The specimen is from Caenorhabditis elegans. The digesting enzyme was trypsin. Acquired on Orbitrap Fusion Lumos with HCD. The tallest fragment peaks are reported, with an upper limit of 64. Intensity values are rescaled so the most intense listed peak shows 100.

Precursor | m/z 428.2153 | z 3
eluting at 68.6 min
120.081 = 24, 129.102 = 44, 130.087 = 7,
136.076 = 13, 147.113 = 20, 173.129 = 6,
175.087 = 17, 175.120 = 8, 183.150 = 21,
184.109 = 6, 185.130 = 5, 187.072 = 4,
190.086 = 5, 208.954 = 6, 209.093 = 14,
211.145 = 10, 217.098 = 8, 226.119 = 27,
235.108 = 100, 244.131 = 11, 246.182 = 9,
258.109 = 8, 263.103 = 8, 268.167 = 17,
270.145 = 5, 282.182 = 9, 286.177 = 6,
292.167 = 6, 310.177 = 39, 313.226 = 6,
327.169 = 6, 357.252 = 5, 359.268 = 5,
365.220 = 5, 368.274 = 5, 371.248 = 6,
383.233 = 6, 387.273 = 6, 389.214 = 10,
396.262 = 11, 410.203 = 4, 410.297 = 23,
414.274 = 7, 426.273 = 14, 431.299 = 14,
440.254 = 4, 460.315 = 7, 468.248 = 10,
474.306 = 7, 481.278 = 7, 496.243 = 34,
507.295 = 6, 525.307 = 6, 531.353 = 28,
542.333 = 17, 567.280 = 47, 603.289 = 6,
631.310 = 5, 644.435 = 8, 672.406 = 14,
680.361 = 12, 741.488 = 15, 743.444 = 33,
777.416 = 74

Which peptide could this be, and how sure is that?
DFDKPLAGEYK
Estimated confidence: firm

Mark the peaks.
y(1) 147.11 | y(2) 310.18 | y(4) 496.24 | y(5) 567.28 | y(6) 680.36 | y(7) 777.42 | y(7)²⁺ 389.21 | b(2) 263.10 | y(1)-H2O 129.10 | y(1)-NH3 130.09 | y(2)-H2O 292.17 | a(2) 235.11 | int PL-CO 183.15 | int LA 185.13 | int GE 187.07 | int PL 211.15 | int DK 244.13 | int AGE 258.11 | int PLA 282.18 | int PLAGE 468.25 | int PLAGEY 631.31 | Imm-F 120.08 | Imm-Y 136.08

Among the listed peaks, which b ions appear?
b2.

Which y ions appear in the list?
y1, y2, y4, y5, y6 and y7.

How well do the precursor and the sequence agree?
Error 0.0 ppm vs. calculated m/z 428.2153.